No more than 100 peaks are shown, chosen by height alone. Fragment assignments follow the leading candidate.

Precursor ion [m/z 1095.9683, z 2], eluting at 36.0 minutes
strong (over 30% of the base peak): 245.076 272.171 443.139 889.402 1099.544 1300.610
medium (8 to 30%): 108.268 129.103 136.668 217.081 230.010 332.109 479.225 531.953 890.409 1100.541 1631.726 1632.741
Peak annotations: y2 +PR at 272.171, y8 at 889.402, y10 +PI at 1099.544, y13 +GGS at 1300.610, y16 +SDE at 1631.726, b2 +DE at 245.076, b3 +S at 332.109, b4-H2O at 443.139, a2 at 217.081, y8+i at 890.409, y10+i at 1100.541, y16+i at 1632.741
Possible sequences:
1. DESEVSDEGGSPISSEGQEPR, high, 90%
Molecular formula: C86H135N25O42
Intensity explained: 85%
Source protein: Cyclin-G-associated kinase (GAK, O14976)
Taxon: Homo sapiens
Residues the ladder does not order: D1-E2, E4-V5, S6-E8, G9-S11, P12-I13, S14-E19, P20-R21

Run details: Derived from Homo sapiens. Sample conditions: material: kidney tissue; method: LC-MS/MS, Q Exactive HF. Enzyme: trypsin. Method used for fragmentation: HCD.